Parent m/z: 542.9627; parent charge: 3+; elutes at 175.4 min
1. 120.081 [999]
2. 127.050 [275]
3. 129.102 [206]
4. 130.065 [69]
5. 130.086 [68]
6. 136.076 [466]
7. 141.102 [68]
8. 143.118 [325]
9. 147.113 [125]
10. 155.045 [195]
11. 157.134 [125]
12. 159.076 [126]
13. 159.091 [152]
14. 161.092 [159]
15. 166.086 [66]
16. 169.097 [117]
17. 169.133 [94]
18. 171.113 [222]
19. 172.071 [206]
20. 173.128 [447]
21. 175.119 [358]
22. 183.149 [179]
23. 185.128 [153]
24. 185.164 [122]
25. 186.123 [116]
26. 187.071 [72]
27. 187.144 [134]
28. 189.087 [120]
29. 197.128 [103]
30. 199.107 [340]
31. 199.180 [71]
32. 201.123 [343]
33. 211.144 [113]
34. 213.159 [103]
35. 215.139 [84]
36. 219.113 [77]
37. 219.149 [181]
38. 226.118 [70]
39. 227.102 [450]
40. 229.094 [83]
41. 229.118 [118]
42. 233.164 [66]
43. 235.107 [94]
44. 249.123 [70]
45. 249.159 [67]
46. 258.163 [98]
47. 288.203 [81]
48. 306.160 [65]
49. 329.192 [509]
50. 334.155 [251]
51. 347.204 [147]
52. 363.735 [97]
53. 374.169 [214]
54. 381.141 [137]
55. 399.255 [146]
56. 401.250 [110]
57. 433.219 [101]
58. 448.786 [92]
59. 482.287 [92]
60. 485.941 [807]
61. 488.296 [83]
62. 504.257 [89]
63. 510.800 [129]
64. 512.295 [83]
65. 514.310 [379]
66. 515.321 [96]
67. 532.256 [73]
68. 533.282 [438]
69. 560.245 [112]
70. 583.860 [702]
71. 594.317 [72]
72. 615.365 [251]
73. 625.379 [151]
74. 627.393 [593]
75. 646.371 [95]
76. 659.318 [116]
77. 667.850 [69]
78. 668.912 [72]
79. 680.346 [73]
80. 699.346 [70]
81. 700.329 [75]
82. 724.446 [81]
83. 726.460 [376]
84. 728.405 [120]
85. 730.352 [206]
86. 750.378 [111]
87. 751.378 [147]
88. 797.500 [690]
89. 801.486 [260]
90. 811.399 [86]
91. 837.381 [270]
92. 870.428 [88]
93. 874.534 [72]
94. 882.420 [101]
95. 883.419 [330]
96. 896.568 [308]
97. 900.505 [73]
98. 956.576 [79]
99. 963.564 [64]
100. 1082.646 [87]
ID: GNPEFWVAVIK(+57.02)PGR - probable
Theoretical neutral mass: 1625.8678 Da | Mass error: -0.9 ppm | Matched intensity: 39% | Measured neutral mass: 1625.866 Da | Order not shown by the fragments: G1-N2, P3-E4, P12-G13
Fragment matches:
175.119 → y1+
329.192 → y3+
514.310 → y4+
627.393 → y5+
726.460 → y6+
363.735 → y6++
797.500 → y7+
399.255 → y7++
896.568 → y8+
448.786 → y8++
1082.646 → y9+
615.365 → y10++
728.405 → y12++
485.941 → y12+++
172.071 → b2+
155.045 → b2-NH3+
381.141 → b4-NH3+
374.169 → int PEF
433.219 → int FWV
504.257 → int FWVA
659.318 → int PEFWV
730.352 → int PEFWVA
120.081 → imm F
159.091 → imm W

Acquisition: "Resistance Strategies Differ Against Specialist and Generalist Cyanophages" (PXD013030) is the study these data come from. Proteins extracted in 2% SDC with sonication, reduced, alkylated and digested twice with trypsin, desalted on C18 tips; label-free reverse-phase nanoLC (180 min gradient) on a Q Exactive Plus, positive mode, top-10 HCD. Conditions of this sample: organism: Synechococcus; treatment: cyanophage infection. Enzyme used for proteolysis: trypsin. The fragments were produced by HCD.